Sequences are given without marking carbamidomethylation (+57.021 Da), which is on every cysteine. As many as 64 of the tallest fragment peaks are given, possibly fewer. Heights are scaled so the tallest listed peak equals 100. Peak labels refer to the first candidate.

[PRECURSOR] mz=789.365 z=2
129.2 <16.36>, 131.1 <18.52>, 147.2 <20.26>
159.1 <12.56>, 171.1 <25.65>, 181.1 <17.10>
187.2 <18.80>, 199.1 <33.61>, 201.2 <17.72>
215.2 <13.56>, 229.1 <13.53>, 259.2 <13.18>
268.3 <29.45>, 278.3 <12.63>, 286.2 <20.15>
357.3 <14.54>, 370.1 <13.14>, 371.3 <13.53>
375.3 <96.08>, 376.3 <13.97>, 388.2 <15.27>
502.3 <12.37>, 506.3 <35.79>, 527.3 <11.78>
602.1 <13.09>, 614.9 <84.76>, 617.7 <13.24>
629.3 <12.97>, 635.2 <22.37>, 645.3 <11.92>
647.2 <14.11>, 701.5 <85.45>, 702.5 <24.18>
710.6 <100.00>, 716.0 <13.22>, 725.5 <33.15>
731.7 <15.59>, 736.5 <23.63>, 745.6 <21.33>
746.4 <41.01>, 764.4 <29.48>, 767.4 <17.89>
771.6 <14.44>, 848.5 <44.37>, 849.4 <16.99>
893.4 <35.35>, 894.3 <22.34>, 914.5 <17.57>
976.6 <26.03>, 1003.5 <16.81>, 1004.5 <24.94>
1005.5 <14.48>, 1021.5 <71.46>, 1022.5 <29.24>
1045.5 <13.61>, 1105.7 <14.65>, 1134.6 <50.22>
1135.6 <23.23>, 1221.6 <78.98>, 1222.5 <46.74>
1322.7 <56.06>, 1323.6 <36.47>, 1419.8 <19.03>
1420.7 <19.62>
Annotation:
147.2	y(1)
278.3	y(2)
375.3	y(3)
506.3	y(4)
635.2	y(5)
764.4	y(6)
893.4	y(7)
1021.5	y(8)
1134.6	y(9)
1221.6	y(10)
1322.7	y(11)
1419.8	y(12)
710.6	y(12)^2
159.1	b(2)
129.2	y(1)-H2O
1004.5	y(8)-NH3
701.5	y(12)-H2O^2
131.1	a(2)
376.3	y(3) isotope
894.3	y(7) isotope
1005.5	y(8)-NH3 isotope
1022.5	y(8) isotope
1135.6	y(9) isotope
1222.5	y(10) isotope
1323.6	y(11) isotope
1420.7	y(12) isotope
Assignment: SAPTSLQEEEMPMK
Confidence: 0.99
Modified residues: none | Calculated monoisotopic mass: 1576.7113 Da | Intensity explained: 56% | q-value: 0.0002 | Source protein: Solute carrier family 22 member 7 (SLC22A7, Q9Y694)

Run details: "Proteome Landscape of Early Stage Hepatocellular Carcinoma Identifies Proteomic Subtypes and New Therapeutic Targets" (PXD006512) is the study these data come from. The sample was obtained from Homo sapiens. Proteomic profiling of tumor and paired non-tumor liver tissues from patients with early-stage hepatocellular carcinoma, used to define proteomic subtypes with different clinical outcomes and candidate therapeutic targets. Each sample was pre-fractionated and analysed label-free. The peptides come from proteins digested with trypsin. Mass spectrometer: Orbitrap Fusion. Fragmentation method: HCD. Fragment tolerance: 0.5 m/z.